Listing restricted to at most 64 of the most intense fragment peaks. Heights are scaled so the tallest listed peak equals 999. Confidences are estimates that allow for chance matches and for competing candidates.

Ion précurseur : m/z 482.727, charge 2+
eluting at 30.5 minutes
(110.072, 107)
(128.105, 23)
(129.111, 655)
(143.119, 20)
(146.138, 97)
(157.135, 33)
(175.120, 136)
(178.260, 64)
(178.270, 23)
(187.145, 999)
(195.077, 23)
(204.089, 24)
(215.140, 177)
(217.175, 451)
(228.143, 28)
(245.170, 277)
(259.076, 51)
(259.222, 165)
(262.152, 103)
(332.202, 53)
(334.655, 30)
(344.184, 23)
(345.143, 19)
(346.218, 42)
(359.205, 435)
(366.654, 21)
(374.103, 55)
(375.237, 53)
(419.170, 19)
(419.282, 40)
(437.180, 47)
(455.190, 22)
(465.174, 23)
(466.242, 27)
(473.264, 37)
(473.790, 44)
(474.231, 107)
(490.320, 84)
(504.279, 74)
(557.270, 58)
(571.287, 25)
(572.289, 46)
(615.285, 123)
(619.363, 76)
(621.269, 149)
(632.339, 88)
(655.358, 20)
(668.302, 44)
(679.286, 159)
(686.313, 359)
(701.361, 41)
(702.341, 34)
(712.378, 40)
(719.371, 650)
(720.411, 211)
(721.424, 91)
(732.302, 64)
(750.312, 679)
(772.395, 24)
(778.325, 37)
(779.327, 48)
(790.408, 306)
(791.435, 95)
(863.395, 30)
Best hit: TIEM[Oxidation]DPSR, probability 99%
Modified residues: oxidation on M4
Calculated monoisotopic mass: 963.4331 Da
Taxon: Rhizobium etli
Residues whose order the peaks leave open: none
Fragment matches: {"175.120": "y1", "262.152": "y2", "359.205": "y3", "474.231": "y4", "621.269": "y5", "750.312": "y6", "863.395": "y7", "215.140": "b2", "344.184": "b3", "557.270": "y5-64", "686.313": "y6-64", "732.302": "y6-18", "366.654": "y6-18^2", "187.145": "a2"}

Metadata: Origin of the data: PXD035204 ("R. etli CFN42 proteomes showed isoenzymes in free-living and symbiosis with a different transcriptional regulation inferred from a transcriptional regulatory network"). The biological source of the sample is Rhizobium etli CFN 42. Comparative proteomics of Rhizobium etli CFN42 grown free-living for 6 h in ammonium-succinate minimal medium versus bacteroids isolated from Phaseolus vulgaris nodules at 18 days post-inoculation. Protein profiles were used to identify condition-specific isoenzymes and to infer transcriptional regulatory networks for each state. The sample was digested using trypsin. MS2 spectra: HCD, acquired on LTQ.